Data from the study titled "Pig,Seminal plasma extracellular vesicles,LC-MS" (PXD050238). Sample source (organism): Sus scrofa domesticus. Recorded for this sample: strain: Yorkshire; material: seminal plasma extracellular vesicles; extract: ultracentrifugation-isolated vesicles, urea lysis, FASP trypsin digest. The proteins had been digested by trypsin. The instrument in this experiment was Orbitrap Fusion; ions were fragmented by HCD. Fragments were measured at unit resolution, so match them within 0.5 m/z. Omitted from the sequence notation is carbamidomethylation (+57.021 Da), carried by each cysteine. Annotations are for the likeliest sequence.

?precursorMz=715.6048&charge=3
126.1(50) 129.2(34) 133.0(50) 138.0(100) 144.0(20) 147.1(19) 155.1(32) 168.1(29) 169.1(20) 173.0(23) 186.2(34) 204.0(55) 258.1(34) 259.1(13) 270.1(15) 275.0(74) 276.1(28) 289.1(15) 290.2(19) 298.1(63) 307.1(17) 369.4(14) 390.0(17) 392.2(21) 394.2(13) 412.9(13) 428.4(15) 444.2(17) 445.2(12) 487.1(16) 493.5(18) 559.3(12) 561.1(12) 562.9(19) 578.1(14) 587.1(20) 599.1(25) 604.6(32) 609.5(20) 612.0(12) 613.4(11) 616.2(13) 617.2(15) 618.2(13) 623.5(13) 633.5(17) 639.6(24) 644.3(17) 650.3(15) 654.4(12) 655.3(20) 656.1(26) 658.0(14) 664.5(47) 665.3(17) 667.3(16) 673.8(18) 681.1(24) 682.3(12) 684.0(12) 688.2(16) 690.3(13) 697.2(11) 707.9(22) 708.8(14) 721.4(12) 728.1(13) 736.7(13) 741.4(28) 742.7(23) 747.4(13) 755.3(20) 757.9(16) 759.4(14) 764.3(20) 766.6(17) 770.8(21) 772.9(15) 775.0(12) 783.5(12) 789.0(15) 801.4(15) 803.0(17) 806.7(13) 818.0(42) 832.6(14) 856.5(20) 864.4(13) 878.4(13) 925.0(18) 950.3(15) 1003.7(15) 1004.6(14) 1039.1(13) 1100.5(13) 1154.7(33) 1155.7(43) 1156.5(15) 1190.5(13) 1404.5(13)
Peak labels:
mz,ion
298.1,b2
129.2,y1-H2O
604.6,y4
741.4,y5
856.5,y6
290.2,y2-NH3 or b5-H2O 2+
147.1,y1
307.1,y2
444.2,y3
1404.5,b12
394.2,b3-H2O
775.0,y12 2+
559.3,y8 2+
654.4,b6
697.2,y10 2+
First choice: HCNANGVCN[Deamidated]NFN[Deamidated]HCHCK 50%; HCNAN[Deamidated]GVCNNFN[Deamidated]HCHCK 25%; HCNANGVCNN[Deamidated]FN[Deamidated]HCHCK 10%; HCN[Deamidated]ANGVCNNFN[Deamidated]HCHCK 5%